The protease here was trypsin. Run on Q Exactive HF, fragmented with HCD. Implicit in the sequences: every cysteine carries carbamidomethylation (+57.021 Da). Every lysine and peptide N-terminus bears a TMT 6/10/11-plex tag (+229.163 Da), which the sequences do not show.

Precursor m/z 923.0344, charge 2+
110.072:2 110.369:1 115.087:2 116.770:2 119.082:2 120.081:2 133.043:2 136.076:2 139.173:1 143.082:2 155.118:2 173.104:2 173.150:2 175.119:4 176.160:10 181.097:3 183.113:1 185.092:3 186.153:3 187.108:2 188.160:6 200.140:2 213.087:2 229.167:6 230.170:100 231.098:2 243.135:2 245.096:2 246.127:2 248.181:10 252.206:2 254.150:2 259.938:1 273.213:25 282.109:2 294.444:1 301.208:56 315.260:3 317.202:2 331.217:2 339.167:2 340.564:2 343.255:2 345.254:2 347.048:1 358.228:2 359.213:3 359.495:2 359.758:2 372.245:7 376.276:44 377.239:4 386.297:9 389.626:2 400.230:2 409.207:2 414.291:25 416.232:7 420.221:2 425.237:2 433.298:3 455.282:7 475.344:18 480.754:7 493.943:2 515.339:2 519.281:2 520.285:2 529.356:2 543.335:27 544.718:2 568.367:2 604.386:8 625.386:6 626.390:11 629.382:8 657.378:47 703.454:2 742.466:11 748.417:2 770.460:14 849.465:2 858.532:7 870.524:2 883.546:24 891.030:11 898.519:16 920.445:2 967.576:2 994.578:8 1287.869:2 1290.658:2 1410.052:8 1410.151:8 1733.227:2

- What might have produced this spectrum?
  1) ALENIQPM(ox)VEVK, probability 99%

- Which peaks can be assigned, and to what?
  {"230.170": "cleaved tag", "243.135": "int LE", "245.096": "int PM(ox)", "273.213": "a1", "301.208": "b1", "376.276": "y1", "386.297": "a2", "414.291": "b2", "475.344": "y2", "515.339": "a3", "543.335": "b3", "604.386": "y3", "629.382": "a4", "657.378": "b4", "703.454": "y4", "742.466": "a5", "770.460": "b5", "870.524": "a6", "883.546": "y6-CH4SO", "891.030": "parent-CH4SO(2+)", "898.519": "b6"}

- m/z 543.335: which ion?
  m/z 543.335: b3, the first 3 residues (ALE), charge 1+.